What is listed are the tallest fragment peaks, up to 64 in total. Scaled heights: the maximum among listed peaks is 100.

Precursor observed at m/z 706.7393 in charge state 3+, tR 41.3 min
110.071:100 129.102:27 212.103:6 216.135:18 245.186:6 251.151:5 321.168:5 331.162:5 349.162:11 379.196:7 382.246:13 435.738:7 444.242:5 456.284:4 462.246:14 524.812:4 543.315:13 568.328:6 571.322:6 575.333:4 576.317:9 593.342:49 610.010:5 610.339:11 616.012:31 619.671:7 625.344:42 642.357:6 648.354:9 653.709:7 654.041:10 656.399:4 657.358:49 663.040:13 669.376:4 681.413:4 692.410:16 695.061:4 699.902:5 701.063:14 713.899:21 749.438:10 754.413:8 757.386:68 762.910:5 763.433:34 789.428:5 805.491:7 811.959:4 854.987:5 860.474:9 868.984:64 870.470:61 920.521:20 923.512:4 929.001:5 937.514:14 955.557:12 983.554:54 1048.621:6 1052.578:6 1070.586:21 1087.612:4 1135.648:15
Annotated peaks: [(245.19, "y2 +LL"), (382.25, "y3 +H"), (593.34, "y5 +PN"), (692.41, "y6 +V"), (805.49, "y7 +I"), (920.52, "y8 +D"), (1048.62, "y9 +K"), (524.81, "y9^2"), (1135.65, "y10 +S"), (568.33, "y10^2"), (681.41, "y12^2 +LI"), (571.32, "b5"), (642.36, "b6 +A"), (757.39, "b7 +D"), (379.20, "b7^2"), (870.47, "b8 +L"), (435.74, "b8^2"), (983.55, "b9 +I"), (1070.59, "b10 +S"), (657.36, "b12^2 +KD"), (713.90, "b13^2 +I"), (763.43, "b14^2 +V"), (811.96, "b15^2 +P"), (868.98, "b16^2 +N"), (937.51, "b17^2 +H"), (576.32, "y5-17"), (1052.58, "b10-18"), (648.35, "b12-18^2"), (860.47, "b16-17^2"), (929.00, "b17-17^2"), (955.56, "a9"), (701.06, "precursor-17^3"), (212.10, "int PN"), (216.14, "int SK"), (251.15, "int HL"), (331.16, "int SKD"), (349.16, "int PNH"), (456.28, "int KDIV"), (462.25, "int PNHL"), (110.07, "H immonium")]
Peptide: ARETLADLISKDIVPNHLL 0.99
Error: +5.5 ppm; Explained intensity: 77%; From protein: Diaminopimelate decarboxylase (lysA, Q6LXZ3); Species: Methanococcus maripaludis; Stretches of unproven order: A1-L5

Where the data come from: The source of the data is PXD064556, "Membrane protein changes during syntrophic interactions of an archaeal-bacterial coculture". Organisms in this study: Nitratidesulfovibrio vulgaris str. Hildenborough and Methanococcus maripaludis S2. Conditions of this sample: treatment: monoculture; material: whole cells; medium: CCMA medium, anaerobic, 37 °C; time: stationary phase. The proteins were cleaved with trypsin. Run on Orbitrap Exploris 480, fragmented with HCD.